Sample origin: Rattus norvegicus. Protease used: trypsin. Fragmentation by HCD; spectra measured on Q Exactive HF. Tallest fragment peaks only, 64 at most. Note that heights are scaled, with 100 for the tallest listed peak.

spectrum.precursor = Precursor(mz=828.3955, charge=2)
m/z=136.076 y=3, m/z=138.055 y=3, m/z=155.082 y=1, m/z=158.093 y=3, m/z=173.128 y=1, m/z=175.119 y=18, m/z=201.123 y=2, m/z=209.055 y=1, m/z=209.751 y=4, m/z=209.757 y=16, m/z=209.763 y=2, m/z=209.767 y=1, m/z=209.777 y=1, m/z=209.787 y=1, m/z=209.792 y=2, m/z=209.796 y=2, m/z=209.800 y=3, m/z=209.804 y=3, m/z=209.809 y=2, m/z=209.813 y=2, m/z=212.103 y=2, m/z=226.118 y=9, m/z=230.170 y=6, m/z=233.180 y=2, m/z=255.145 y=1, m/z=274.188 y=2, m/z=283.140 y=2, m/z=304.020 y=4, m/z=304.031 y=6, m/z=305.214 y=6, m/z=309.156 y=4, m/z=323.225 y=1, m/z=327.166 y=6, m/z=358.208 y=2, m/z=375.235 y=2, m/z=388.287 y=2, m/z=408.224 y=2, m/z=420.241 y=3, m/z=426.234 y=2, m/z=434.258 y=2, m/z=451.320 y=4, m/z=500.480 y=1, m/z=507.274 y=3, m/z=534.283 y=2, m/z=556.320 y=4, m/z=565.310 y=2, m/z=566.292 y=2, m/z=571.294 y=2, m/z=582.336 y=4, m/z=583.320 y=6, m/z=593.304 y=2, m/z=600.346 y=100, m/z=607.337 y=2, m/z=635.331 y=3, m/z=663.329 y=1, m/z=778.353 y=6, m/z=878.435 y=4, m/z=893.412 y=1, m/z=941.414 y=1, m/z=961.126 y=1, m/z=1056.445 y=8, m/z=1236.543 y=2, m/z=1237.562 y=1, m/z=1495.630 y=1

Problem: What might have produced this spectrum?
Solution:
1. (+304.21)-DNEDYDPQTVR [very strong, 99%]

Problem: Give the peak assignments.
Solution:
175.119	y1
274.188	y2
375.235	y3
600.346	y5
878.435	y7
1236.543	y10
420.241	b1
534.283	b2
663.329	b3
778.353	b4
941.414	b5
1056.445	b6
158.093	y1-NH3
358.208	y3-NH3
582.336	y5-H2O
583.320	y5-NH3
635.331	a3
173.128	internal-TV-CO
201.123	internal-TV
226.118	internal-PQ
309.156	internal-PQT-H2O
327.166	internal-PQT
426.234	internal-PQTV
136.076	imm Y
305.214	intact tag

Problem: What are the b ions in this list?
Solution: b1, b2, b3, b4, b5 and b6.